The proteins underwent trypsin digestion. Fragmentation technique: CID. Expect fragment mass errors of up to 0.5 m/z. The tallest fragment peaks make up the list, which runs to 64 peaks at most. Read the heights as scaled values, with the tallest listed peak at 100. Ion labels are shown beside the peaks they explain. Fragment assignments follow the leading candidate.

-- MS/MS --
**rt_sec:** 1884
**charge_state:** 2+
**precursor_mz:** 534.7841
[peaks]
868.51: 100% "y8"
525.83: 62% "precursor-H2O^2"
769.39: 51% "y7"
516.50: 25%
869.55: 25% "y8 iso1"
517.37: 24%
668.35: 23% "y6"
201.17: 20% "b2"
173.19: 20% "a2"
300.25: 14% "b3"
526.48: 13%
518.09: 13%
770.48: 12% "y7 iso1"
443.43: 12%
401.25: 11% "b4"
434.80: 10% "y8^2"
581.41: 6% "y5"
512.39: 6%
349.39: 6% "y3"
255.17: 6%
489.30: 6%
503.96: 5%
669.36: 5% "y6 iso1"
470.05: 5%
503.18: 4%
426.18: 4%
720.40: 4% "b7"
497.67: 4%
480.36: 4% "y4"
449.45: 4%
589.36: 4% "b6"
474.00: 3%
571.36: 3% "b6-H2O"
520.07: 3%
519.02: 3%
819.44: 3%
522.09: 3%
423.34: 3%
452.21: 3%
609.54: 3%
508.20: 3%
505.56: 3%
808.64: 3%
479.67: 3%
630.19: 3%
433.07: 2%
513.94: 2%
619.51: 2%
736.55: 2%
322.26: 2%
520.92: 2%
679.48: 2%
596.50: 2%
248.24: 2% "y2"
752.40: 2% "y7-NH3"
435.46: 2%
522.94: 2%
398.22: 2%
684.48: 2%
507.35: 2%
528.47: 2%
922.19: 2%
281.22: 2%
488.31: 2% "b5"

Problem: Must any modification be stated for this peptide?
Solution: No.

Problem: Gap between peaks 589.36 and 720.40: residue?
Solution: Subtraction gives 131.04, which matches the residue mass of methionine (M) (131.04).

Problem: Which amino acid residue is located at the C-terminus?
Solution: K (lysine).

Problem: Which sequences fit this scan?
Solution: {"SIVTSTMTTK": "99%"}

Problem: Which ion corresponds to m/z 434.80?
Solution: Peak at m/z 434.80, assigned y8^2: the last 8 residues (VTSTMTTK), charge 2+.

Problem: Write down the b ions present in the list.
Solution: b2, b3, b4, b5, b6 and b7.

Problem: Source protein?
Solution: Phosphoglucomutase (SAMN02745229_01555, A0A1M5YL40, Butyrivibrio fibrisolvens), residues 362 to 371.